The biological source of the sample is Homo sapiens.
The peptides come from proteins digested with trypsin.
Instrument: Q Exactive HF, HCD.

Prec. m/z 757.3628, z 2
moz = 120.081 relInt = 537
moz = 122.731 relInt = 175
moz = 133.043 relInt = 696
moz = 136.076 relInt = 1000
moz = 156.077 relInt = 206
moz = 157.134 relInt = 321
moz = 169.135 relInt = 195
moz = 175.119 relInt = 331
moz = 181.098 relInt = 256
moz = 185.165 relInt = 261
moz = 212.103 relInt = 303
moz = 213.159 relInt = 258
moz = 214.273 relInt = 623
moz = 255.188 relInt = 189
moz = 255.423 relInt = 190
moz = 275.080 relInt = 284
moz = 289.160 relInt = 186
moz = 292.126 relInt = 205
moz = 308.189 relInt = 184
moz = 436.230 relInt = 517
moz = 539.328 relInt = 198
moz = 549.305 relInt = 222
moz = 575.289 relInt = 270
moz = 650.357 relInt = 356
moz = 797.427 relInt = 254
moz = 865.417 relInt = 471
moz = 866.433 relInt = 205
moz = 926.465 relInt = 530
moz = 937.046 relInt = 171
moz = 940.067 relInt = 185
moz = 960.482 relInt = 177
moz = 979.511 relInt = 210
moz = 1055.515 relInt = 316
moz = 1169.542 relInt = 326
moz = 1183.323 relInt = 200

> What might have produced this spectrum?
ALC[Carbamidomethyl]NEEFTIFNR
Estimated probability: 99%
Lower-ranked matches: none

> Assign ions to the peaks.
133.043 → imm C(cam)
120.081 → imm F
926.465 → y7+
436.230 → y3+
650.357 → y5+
175.119 → y1+
1169.542 → y9+
157.134 → a2+
1055.515 → y8+
797.427 → y6+
549.305 → y4+
289.160 → y2+

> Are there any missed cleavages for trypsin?
No missed sites.

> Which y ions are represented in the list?
y1, y2, y3, y4, y5, y6, y7, y8 and y9.

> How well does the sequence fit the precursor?
Compared with the calculated m/z (757.3588), the error amounts to +5.2 ppm.